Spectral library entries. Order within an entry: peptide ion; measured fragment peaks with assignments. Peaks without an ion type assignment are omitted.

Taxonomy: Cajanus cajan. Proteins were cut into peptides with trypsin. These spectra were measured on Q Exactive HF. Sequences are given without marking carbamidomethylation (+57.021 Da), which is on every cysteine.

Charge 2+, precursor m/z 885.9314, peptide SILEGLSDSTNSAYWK
130.0863 <642> = y1-NH3
136.0760 <745> = imm(Y)
147.1126 <1559> = y1
159.0916 <1366> = imm(W)
173.1285 <10000> = a2
187.0717 <703> = int(EG)
201.1234 <7559> = b2
215.1390 <2120> = int(LE-CO)
243.1340 <3560> = int(LE)
258.1446 <784> = int(GLS)
282.1452 <863> = int(LEG-H2O)
296.1959 <1125> = b3-H2O
300.1552 <3975> = int(LEG)
314.2074 <1912> = b3
333.1917 <3206> = y2
350.1494 <582> = int(YW)
482.2605 <1500> = b5-H2O
496.2552 <3000> = y3
500.2703 <720> = b5
567.2944 <1152> = y4
654.3227 <1545> = y5
768.3687 <1146> = y6
869.4109 <1048> = y7
956.4462 <2467> = y8
1071.4738 <2316> = y9
1140.4943 <643> = y10-H2O
1141.4952 <645> = y10-H2O iso1
1158.5061 <6694> = y10
1271.5919 <1295> = y11
1328.6102 <3645> = y12
1439.6377 <737> = y13-H2O
1457.6528 <1730> = y13
ID confidence: 0.99

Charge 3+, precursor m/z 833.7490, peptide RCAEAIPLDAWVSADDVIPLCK
159.0915 <5352> = imm(W)
183.1492 <1830> = int(IP-CO)
211.1440 <1940> = int(IP)
307.1433 <3628> = y2
326.1708 <3066> = int(PLD)
371.1742 <1306> = int(PLC)
397.2084 <1263> = int(PLDA)
420.2243 <417> = y3
517.2803 <10000> = y4
588.2563 <1377> = b5
630.3644 <449> = y5
642.3143 <706> = b11++
673.3464 <2098> = a6
701.3400 <7305> = b6
959.4847 <483> = y8
1026.5038 <4377> = b9
1031.5134 <437> = b19-H2O++
1097.5406 <5488> = b10
1117.5521 <1874> = y10
1382.6846 <481> = b12
ID confidence: 0.99